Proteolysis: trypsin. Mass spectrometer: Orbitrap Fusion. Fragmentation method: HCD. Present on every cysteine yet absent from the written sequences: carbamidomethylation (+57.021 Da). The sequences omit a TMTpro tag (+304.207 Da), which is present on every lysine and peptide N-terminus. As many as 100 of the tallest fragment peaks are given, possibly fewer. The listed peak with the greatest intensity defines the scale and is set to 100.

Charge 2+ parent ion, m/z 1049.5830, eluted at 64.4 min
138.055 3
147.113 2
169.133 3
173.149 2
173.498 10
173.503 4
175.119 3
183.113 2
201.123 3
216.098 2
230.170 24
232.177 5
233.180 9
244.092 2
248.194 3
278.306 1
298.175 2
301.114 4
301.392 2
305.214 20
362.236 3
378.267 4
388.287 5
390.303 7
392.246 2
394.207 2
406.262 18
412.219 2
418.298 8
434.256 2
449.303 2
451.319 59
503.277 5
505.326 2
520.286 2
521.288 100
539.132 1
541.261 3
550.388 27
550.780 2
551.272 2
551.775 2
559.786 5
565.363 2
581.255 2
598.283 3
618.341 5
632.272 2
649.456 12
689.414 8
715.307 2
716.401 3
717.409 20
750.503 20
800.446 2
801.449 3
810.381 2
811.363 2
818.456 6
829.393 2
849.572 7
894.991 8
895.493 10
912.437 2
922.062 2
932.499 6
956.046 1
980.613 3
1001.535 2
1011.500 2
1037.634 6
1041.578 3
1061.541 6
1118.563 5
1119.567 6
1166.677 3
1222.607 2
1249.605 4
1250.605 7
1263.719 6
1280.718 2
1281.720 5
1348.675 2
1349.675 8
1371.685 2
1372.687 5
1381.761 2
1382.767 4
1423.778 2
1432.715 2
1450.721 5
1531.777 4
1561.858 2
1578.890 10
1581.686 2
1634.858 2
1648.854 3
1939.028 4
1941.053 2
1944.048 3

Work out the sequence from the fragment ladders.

Precursor: m/z 1049.5830; charge: 2+; neutral mass: 2097.151 Da.

Starting from water plus a proton (19.018), the y series reads from the C-terminus:
y1 451.319: +432.301 = K(+304.21)
y2 550.388: +99.069 = V
y3 649.456: +99.068 = V
y4 750.503: +101.047 = T
y5 849.572: +99.069 = V
y6 980.613: +131.041 = M
y7 1037.634: +57.021 = G
y8 1166.677: +129.043 = E
y9 1280.718: +114.041 = N
y10 1381.761: +101.043 = T
Last y ion to whole peptide (MH+): 716.40 = an unassigned stretch

Reading the b ions from the N-terminus, with a proton (1.007) as the start:
b1 406.262: +405.255 = T with the terminal +304.21
b2 521.288: +115.026 = D
b3 618.341: +97.053 = P
b4 717.409: +99.068 = V
b5 818.456: +101.047 = T
b6 932.499: +114.043 = N
b7 1061.541: +129.042 = E
b8 1118.563: +57.022 = G
b9 1249.605: +131.042 = M
b10 1348.675: +99.070 = V

Match: TDPVTNEGMVTVVK, calculated mass 2097.164 Da.

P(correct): 99%
Fragment assignments:
ion	m/z
y1	451.319
y2	550.388
y3	649.456
y4	750.503
y5	849.572
y6	980.613
y7	1037.634
y8	1166.677
y9	1280.718
y10	1381.761
b1	406.262
b2	521.288
b3	618.341
b4	717.409
b5	818.456
b6	932.499
b7	1061.541
b8	1118.563
b9	1249.605
b10	1348.675
b2-H2O	503.277
b5-H2O	800.446
a1	378.267
a4	689.414
internal VT-H2O	183.113
internal VT	201.123
internal TN	216.098
internal NE	244.092
internal PVT	298.175
internal NEG	301.114
internal PVTN	412.219
internal PVTNE	541.261
internal PVTNEG	598.283
whole tag	305.214
b8 iso1	1119.567
y10 iso1	1382.767